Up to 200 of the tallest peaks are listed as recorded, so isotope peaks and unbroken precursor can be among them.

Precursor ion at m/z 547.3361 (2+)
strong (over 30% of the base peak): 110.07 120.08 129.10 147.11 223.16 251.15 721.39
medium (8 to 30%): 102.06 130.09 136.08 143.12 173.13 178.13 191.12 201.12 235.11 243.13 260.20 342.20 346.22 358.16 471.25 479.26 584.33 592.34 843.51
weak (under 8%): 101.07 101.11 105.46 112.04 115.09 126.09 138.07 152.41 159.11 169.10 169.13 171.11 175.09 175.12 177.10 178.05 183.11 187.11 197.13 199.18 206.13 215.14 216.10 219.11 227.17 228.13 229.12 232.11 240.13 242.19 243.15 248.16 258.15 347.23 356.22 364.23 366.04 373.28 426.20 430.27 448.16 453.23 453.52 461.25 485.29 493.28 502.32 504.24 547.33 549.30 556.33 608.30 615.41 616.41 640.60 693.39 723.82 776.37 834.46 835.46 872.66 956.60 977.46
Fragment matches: [(147.11, "y1 +K"), (260.20, "y2 +L"), (373.28, "y3 +L"), (502.32, "y4 +E"), (615.41, "y5 +I"), (843.51, "y7 +LD"), (956.60, "y8 +I"), (251.15, "b2 +HI"), (364.23, "b3 +L"), (479.26, "b4 +D"), (240.13, "b4++"), (592.34, "b5 +I"), (721.39, "b6 +E"), (834.46, "b7 +L"), (129.10, "y1-H2O"), (130.09, "y1-NH3"), (242.19, "y2-H2O"), (485.29, "y4-NH3"), (243.15, "y4-NH3++"), (346.22, "b3-H2O"), (461.25, "b4-H2O"), (223.16, "a2"), (693.39, "a6"), (547.33, "precursor++"), (199.18, "int IL-CO"), (201.12, "int LD-CO"), (215.14, "int IE-CO"), (227.17, "int IL"), (229.12, "int LD"), (243.13, "int IE"), (342.20, "int ILD"), (356.22, "int IEL"), (358.16, "int DIE"), (471.25, "int LDIE"), (101.11, "imm K"), (102.06, "imm E"), (110.07, "imm H"), (347.23, "b3-H2O M+1"), (616.41, "y5 M+1"), (835.46, "b7 M+1")]
Candidate peptides:
  HILDIELLK (secure, 99%)
Modifications: none; Molecular formula: C51H88N12O14; Calculated monoisotopic mass: 1092.6543 Da; Precursor error: +3.1 ppm; Bonds covered: 8 of 8; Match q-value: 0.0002; Protein match: Uncharacterized protein (TPE_2137, S6A4P2); Protein positions: 96-104; Measured neutral mass: 1092.658 Da

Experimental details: Conditions of this sample: organism: Treponema pedis; material: cell pellet. Cleaved with trypsin. The data come from Q Exactive.